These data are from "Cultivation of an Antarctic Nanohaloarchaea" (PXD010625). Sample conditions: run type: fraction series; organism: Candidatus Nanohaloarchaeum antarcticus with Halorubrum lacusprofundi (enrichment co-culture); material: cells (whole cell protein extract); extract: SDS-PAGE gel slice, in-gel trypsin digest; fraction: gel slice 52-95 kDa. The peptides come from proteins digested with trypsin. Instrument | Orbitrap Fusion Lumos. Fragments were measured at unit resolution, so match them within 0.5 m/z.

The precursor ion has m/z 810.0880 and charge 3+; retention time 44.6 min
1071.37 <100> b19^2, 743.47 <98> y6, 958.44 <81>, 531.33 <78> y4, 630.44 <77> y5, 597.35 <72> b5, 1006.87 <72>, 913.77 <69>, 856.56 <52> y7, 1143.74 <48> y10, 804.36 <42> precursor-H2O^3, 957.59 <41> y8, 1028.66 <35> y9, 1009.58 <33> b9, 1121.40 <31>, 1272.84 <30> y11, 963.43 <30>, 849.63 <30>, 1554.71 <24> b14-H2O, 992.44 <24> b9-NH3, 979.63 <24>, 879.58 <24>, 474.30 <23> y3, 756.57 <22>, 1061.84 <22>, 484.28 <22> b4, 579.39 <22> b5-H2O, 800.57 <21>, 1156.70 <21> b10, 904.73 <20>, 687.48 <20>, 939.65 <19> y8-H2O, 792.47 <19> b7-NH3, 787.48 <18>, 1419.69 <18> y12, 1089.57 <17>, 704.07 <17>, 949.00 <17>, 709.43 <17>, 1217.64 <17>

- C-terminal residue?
  Arginine, i.e. R.

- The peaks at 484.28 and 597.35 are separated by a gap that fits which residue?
  Difference 113.07, in line with leucine or isoleucine (L/I) (residue mass 113.08).

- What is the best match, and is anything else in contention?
  LQQNLPDAEFEDATLLVGWIR (99%)